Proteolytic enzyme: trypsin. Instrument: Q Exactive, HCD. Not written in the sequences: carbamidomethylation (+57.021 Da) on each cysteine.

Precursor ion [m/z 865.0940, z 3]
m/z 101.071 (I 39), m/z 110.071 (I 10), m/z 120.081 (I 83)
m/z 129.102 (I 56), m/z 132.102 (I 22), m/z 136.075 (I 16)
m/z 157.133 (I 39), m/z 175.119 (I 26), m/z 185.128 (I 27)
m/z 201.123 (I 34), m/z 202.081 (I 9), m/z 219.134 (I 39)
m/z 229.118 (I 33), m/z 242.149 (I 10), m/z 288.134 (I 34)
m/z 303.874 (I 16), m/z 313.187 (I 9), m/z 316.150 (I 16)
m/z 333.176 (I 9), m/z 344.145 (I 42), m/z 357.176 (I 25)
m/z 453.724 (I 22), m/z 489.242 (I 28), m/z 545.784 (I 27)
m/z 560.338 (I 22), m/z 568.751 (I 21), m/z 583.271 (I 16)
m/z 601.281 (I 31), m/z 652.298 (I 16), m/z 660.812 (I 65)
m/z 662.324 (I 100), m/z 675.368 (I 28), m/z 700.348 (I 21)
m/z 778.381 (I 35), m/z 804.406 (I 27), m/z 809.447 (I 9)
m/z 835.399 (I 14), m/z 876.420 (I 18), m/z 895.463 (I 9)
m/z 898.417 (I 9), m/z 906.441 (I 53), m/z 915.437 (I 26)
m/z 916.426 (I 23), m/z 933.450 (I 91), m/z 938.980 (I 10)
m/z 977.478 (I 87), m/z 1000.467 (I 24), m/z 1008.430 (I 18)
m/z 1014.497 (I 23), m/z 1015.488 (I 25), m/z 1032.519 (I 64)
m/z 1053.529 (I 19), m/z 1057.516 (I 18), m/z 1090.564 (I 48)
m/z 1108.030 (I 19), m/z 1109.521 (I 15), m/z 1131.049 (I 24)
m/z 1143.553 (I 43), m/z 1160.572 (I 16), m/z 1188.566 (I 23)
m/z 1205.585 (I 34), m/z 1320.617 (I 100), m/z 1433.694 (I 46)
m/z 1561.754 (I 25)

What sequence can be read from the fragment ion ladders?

The precursor ion (m/z 865.0940, charge 3+) has a neutral mass of 2592.260 Da.

y ladder, read from the C-terminal end, beginning with water plus a proton (19.018):
y1 132.102: +113.084 = L/I
y2 219.134: +87.032 = S
y3 333.176: +114.042 = N
y5 560.338: +227.162 = perhaps K + V (order unknown)
y6 675.368: +115.030 = D
y7 804.406: +129.038 = E
y8 933.450: +129.044 = E
y9 1032.519: +99.069 = V
y10 1160.572: +128.053 = Q
From the end of the y ladder to the whole peptide (MH+): 1432.70 = a gap of unknown composition

Series: b; read from: N-terminus; start: a proton (1.007):
b2 185.128: +184.121 = perhaps A + L/I (order unknown)
b3 313.187: +128.059 = Q
b 778.381: +465.194 = a gap of unknown composition
b 906.441: +128.060 = Q
b 977.478: +71.037 = A
b 1090.564: +113.086 = L/I
b 1205.585: +115.021 = D
b 1320.617: +115.032 = D
b 1433.694: +113.077 = L/I
b 1561.754: +128.060 = Q

These singly charged ions give only part of the sequence: <gap 184.121>Q<gap 465.194>QALDDLQVEED<gap 227.162>NSL. L is written for L/I.

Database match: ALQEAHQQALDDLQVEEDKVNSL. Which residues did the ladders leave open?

AL accounts for the 184.121 gap (calc. 184.121).
EAHQ accounts for the 465.194 gap (calc. 465.197).
KV accounts for the 227.162 gap (calc. 227.163).
Calculated mass 2592.267 Da; observed 2592.260 Da.

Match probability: 99%
Peak identities: 1320.617 [b12]; 933.450 [y8]; 977.478 [b9]; 660.812 [b12(2+)]; 1032.519 [y9]; 906.441 [b8]; 1090.564 [b10]; 1433.694 [b13]; 1143.553 [y10-NH3]; 344.145 [internal-LDD]; 157.133 [a2]; 219.134 [y2]; 101.071 [Imm-Q]; 778.381 [b7]; 1205.585 [b11]; 201.123 [y2-H2O]; 229.118 [internal-LD]; 489.242 [b9(2+)]; 675.368 [y6]; 185.128 [b2]; 804.406 [y7]; 545.784 [b10(2+)]; 915.437 [y8-H2O]; 1561.754 [b14]; 357.176 [internal-DLQ]; 1015.488 [y9-NH3]; 1131.049 [b20(2+)]; 1014.497 [y9-H2O]; 1188.566 [b11-NH3]; 916.426 [y8-NH3]; 132.102 [y1]; 453.724 [b8(2+)]; 560.338 [y5]; 1160.572 [y10]; 652.298 [b12-NH3(2+)]; 316.150 [y3-NH3]; 110.071 [Imm-H]; 242.149 [internal-LQ]; 202.081 [internal-NS]; 313.187 [b3]; 333.176 [y3]